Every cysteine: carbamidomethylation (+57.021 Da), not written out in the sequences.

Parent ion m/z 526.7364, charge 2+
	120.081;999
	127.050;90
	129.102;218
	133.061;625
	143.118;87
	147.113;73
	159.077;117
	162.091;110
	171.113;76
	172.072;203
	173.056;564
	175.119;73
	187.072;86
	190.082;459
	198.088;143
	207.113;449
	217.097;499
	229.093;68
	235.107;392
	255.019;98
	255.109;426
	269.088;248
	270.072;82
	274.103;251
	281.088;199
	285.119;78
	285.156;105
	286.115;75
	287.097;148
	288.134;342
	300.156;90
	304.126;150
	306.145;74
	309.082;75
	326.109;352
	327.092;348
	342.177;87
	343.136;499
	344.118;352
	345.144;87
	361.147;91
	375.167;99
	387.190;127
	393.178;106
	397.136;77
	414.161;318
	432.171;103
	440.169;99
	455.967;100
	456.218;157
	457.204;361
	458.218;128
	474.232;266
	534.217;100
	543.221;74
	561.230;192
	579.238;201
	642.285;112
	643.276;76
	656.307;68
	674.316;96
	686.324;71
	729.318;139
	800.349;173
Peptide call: FSASGELGNGN
Confidence: secure, 99%
Elemental formula: C43H65N13O18
Protein: Proliferating cell nuclear antigen (PCNA, P12004)
Organism: Homo sapiens
Peaks accounted for: 120.081 = immonium F, 133.061 = y1, 173.056 = y2-NH3, 217.097 = b2-H2O, 343.136 = y4-H2O, 190.082 = y2, 207.113 = a2, 235.107 = b2, 457.204 = y5-NH3, 344.118 = y4-NH3, 288.134 = b3-H2O, 474.232 = y5, 274.103 = int SGE, 172.072 = y2-H2O, 579.238 = b6, 561.230 = b6-H2O, 800.349 = y9-H2O, 304.126 = y3, 287.097 = y3-NH3, 729.318 = y8-H2O, 387.190 = int SGEL, 159.077 = int SA, 642.285 = y7-H2O, 393.178 = b4, 285.156 = int LGN, 375.167 = b4-H2O, 674.316 = b7-H2O, 361.147 = y4, 300.156 = int GEL, 143.118 = int LG-CO, 342.177 = int LGNG, 187.072 = int GE, 171.113 = int LG, 643.276 = y7-NH3, 286.115 = y3-H2O, 306.145 = b3, 229.093 = int GNG

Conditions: organism=Homo sapiens. The fragments were produced by HCD.